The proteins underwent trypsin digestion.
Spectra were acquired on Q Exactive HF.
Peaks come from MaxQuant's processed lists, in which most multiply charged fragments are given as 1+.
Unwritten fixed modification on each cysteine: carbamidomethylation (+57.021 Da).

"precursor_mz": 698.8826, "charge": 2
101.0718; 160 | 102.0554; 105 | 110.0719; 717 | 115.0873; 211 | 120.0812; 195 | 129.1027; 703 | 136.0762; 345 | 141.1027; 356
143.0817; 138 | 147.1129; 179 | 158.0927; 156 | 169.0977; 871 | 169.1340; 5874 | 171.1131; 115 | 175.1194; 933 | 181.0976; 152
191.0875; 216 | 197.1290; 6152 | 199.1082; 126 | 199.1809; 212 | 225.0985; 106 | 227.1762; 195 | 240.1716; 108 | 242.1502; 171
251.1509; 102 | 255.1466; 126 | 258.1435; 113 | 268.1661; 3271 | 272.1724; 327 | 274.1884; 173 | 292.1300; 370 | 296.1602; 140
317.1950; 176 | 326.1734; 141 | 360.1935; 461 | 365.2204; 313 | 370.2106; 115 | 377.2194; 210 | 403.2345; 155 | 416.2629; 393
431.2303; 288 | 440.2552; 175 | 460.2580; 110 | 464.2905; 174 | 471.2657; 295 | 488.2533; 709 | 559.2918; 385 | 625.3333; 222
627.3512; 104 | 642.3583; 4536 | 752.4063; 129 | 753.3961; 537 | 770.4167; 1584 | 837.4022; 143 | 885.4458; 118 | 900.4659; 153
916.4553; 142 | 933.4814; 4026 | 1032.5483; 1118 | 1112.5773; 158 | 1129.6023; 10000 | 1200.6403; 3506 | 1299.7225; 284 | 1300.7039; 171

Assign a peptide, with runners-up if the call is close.
PVAPVYQPEVAAR (99%)

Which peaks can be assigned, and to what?
175.1194: y1; 317.1950: y3; 416.2629: y4; 642.3583: y6; 770.4167: y7; 933.4814: y8; 1032.5483: y9; 1129.6023: y10; 1200.6403: y11; 197.1290: b2; 268.1661: b3; 365.2204: b4; 464.2905: b5; 627.3512: b6; 158.0927: y1-NH3; 625.3333: y6-NH3; 752.4063: y7-H2O; 753.3961: y7-NH3; 916.4553: y8-NH3; 1112.5773: y10-NH3; 169.1340: a2; 240.1716: a3; 115.0873: internal AA-CO; 141.1027: internal AP-CO; 143.0817: internal AA; 169.0977: internal AP; 171.1131: internal VA; 242.1502: internal VAA; 292.1300: internal YQ; 326.1734: internal PEV; 360.1935: internal PVY; 431.2303: internal APVY; 488.2533: internal PVYQ; 101.0718: imm(Q); 102.0554: imm(E); 136.0762: imm(Y)